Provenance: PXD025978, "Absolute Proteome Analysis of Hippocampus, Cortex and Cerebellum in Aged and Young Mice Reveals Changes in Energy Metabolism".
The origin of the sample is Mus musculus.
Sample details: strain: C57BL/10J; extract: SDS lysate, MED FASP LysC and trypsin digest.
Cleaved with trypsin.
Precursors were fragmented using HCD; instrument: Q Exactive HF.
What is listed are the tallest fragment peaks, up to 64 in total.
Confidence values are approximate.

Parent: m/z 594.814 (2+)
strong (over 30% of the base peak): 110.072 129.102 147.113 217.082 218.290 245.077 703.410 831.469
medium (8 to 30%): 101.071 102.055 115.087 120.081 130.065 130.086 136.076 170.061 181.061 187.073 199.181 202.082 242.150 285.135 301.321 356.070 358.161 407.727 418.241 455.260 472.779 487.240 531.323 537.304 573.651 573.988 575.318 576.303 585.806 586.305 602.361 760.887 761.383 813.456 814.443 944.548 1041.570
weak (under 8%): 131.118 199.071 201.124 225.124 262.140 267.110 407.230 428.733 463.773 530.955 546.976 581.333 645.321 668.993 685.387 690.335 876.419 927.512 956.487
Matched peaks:
ion	m/z
y1	147.113
y2	262.140
y3	418.241
y4	531.323
y5	602.361
y6	703.410
y7	831.469
y8	944.548
y8^2+	472.779
y9^2+	537.304
b2	245.077
b3	358.161
y1-H2O	129.102
y1-NH3	130.086
y7-H2O	813.456
y7-NH3	814.443
y7-H2O^2+	407.230
y7-NH3^2+	407.727
y8-H2O^2+	463.773
a2	217.082
prec-H2O^2+	585.806
prec-NH3^2+	586.305
int(LQ)	242.150
imm(Q)	101.071
imm(E)	102.055
Possible sequences: {"DELQTALRDK": "firm, 99%"}
Molecular formula: C49H85N15O19
Theoretical neutral mass: 1187.6146 Da
Bond coverage: 9 of 9
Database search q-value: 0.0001
Species: Mus musculus
Measured neutral mass: 1187.613 Da